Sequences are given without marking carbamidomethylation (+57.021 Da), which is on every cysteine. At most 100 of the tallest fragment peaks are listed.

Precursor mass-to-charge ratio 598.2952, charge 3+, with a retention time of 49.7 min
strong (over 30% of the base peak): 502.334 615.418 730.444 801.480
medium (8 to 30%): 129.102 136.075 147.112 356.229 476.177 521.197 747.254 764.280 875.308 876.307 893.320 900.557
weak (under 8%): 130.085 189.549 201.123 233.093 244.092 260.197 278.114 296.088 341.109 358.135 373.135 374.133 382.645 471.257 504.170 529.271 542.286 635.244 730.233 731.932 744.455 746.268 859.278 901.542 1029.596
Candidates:
  QDNYNEEVADLK[GG]LK (0.99)
Calculated mass: 1791.8639 Da | Matched intensity: 85% | Bond coverage: 12 of 13 | Protein: Activating signal cointegrator 1 complex subunit 3 (Ascc3, E9PZJ8) | Taxon: Mus musculus | Measured neutral mass: 1791.864 Da
Interpreted peaks:
y1-H2O	129.10
y1-NH3	130.09
immonium Y	136.08
y1	147.11
b2	244.09
y2	260.20
int. NY	278.11
b3-NH3	341.11
int. LK[GG]	356.23
b3	358.14
int. NEE	373.14
int. DLK[GG]	471.26
y3	502.33
b4-NH3	504.17
b4	521.20
y4	615.42
b5	635.24
y5	730.44
b6-H2O	746.27
b6-NH3	747.25
b6	764.28
y6	801.48
b7-H2O	875.31
b7-NH3	876.31
b7	893.32
y7	900.56
y8	1029.60

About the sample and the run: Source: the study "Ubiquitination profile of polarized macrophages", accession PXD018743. Sample source (organism): Mus musculus. Protein cleavage by trypsin. Acquisition: HCD on Q Exactive.